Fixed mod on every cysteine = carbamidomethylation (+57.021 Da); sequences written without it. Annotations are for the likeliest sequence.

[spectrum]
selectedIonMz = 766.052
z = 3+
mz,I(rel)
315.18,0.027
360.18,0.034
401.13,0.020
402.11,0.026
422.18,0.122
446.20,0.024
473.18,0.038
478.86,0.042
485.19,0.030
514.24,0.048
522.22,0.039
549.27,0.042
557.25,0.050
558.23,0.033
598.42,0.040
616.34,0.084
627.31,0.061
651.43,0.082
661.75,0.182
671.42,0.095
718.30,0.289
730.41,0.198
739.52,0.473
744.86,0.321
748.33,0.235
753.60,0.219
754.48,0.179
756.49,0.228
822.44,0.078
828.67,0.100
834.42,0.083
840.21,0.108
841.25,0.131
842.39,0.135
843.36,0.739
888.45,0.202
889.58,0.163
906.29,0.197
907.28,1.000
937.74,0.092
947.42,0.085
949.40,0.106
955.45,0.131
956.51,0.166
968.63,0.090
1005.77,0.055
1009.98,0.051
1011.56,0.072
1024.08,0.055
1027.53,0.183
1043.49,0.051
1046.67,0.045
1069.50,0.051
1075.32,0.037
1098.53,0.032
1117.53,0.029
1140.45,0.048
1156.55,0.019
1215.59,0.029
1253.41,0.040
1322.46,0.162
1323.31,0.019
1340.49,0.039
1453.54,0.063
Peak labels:
- 360.18: y3 +NAR
- 473.18: y4 +L
- 843.36: y7 +PCI
- 422.18: y7²⁺
- 956.51: y8 +L
- 478.86: y8²⁺
- 1043.49: y9 +S
- 1156.55: y10 +L
- 888.45: y15²⁺
- 522.22: b5
- 651.43: b6 +E
- 1140.45: b10
- 1253.41: b11 +L
- 627.31: b11²⁺
- 1340.49: b12 +S
- 1453.54: b13 +L
- 748.33: b7-NH3
- 661.75: b12-H2O²⁺
- 718.30: b13-H2O²⁺
Peptide call: GMYGIENEVFLSLPCILNAR, probability 90%
Modified residues: only the fixed ones
Monoisotopic mass: 2295.1392 Da
Explained intensity: 31%
Bond coverage: 8 of 19
Precursor neutral mass: 2295.134 Da
Residues the ladder does not order: G1-I5, N7-F10, P14-I16, N18-R20

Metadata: Taxonomy: Homo sapiens. Recorded for this sample: strain: 293T; material: cell lysate; extract: streptavidin affinity purification. Cleavage enzyme: trypsin. These spectra were measured on LTQ Orbitrap Velos. Fragment tolerance: 0.5 m/z.